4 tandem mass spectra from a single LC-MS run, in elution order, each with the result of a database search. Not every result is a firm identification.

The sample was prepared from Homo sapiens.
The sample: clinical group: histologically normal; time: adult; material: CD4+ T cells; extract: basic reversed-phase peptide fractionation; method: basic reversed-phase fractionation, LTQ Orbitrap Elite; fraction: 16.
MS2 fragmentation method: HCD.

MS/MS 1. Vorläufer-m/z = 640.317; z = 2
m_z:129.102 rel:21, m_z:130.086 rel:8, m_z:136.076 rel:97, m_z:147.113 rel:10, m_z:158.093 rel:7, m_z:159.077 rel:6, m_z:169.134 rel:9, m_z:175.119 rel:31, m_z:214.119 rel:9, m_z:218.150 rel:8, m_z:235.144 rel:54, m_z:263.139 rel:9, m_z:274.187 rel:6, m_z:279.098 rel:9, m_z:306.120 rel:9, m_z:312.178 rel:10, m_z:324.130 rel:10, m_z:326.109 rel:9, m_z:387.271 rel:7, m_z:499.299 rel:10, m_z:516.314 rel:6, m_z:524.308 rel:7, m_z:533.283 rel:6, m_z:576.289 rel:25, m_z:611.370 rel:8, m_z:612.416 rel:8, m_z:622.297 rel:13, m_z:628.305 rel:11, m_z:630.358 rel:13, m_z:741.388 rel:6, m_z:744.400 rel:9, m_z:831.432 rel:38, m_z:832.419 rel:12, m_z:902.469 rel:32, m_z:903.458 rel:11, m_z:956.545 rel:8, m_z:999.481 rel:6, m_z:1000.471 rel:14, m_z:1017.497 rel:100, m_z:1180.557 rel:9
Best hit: VYN[+0.9840]ASNNELVR
Confidence: 0.99
Calculated monoisotopic mass: 1278.6204 Da | Residues the ladder does not order: none
Ions assigned:
1017.497 → y9
136.076 → Y immonium
235.144 → a2
831.432 → y7
902.469 → y8
175.119 → y1
1000.471 → y9-NH3
630.358 → y5
1180.557 → y10
279.098 → int(YN[+0.9840])
744.400 → y6
263.139 → b2
387.271 → y3
158.093 → y1-NH3
159.077 → int(AS)
516.314 → y4
999.481 → y9-H2O
274.187 → y2

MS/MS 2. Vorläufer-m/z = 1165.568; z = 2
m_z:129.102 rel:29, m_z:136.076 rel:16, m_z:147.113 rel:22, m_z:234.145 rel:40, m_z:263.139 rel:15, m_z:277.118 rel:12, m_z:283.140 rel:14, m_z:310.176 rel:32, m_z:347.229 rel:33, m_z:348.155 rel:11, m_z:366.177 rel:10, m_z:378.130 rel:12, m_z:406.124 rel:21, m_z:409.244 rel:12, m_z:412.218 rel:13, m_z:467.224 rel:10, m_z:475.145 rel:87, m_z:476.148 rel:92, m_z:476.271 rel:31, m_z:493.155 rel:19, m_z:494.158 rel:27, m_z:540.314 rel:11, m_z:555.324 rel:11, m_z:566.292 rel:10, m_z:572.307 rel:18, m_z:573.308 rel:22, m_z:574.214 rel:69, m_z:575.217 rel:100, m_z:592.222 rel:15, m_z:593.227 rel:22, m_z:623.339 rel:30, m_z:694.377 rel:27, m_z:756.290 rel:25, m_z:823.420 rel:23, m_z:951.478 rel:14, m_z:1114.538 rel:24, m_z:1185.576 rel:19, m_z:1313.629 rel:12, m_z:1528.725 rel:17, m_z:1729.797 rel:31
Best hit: [+43.0058]-KQTTVSNSQQAYQEAFEISK
Confidence: 0.99
Calculated monoisotopic mass: 2329.1186 Da | Residues the ladder does not order: K1-V5, S6-N7, S8-Q9
Ions assigned:
234.145 → y2
347.229 → y3
1729.797 → y15
476.271 → y4
623.339 → y5
129.102 → y1-H2O
694.377 → y6
1114.538 → y9
823.420 → y7
147.113 → y1
1185.576 → y10
1528.725 → y13
136.076 → Y immonium
283.140 → b2-NH3
951.478 → y8
1313.629 → y11
348.155 → int(EAF)

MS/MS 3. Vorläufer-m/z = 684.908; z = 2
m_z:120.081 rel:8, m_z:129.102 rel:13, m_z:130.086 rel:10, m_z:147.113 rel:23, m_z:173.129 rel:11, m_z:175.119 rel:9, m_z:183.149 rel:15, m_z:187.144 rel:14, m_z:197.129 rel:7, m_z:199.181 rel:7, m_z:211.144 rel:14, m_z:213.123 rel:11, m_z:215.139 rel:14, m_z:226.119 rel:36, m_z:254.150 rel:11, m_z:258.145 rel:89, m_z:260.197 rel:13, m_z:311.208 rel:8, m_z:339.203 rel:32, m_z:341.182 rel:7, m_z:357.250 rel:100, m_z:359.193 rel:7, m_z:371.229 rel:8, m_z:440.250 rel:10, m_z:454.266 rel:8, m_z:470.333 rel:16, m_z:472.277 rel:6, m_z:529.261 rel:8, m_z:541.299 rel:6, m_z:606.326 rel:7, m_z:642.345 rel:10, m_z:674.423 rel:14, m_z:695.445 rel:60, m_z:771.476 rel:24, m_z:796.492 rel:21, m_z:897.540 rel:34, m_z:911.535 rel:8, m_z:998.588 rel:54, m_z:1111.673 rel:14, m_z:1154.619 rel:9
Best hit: SGLLTTTPQIPIK
Confidence: 0.99
Calculated monoisotopic mass: 1367.8024 Da | Residues the ladder does not order: S1-L3, P8-Q9
Ions assigned:
357.250 → y3
258.145 → b3
695.445 → y6
998.588 → y9
226.119 → int(PQ)
897.540 → y8
339.203 → int(PQI)
147.113 → y1
796.492 → y7
470.333 → y4
183.149 → int(IP-CO)
1111.673 → y10
211.144 → int(IP)
187.144 → int(LT-CO)
215.139 → int(LT)
260.197 → y2
129.102 → y1-H2O
440.250 → int(TPQI)
130.086 → y1-NH3
371.229 → b4
454.266 → b5-H2O
197.129 → int(LT-H2O)
472.277 → b5

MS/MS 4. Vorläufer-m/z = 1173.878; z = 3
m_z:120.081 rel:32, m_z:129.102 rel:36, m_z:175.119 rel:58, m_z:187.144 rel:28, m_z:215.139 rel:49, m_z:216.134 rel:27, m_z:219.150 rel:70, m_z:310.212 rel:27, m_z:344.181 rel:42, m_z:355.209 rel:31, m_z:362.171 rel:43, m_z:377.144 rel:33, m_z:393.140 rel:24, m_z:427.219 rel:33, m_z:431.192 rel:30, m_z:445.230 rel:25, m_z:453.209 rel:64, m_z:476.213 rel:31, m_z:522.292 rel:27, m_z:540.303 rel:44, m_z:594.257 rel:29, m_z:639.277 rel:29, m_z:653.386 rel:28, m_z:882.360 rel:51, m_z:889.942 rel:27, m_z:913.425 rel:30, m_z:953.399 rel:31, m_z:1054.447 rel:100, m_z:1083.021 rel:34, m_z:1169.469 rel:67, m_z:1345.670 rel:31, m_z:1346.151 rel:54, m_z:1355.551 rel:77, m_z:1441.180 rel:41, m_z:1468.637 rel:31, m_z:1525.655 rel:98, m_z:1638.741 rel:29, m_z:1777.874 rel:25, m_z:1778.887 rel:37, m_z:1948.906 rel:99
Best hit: VFDNYSANVMVDSKPVNLGLWDTAGQEDYDR via the M+1 peak
Confidence: 0.70
Close rivals: VFDNYSAN[+0.9840]VMVDSKPVNLGLWDTAGQEDYDR, 0.15
The 1 Da shift has two readings: isotope or deamidation.
Ions assigned, taking the likeliest candidate:
1054.447 → y9
1948.906 → y17
1525.655 → y13
1355.551 → y11
219.150 → a2
1169.469 → y10
453.209 → y3
175.119 → y1
882.360 → y7
362.171 → b3
377.144 → int(FDN)
120.081 → F immonium
1468.637 → y12
953.399 → y8
476.213 → b4
639.277 → b5
1638.741 → y14
216.134 → int(SK)
393.140 → int(DNY)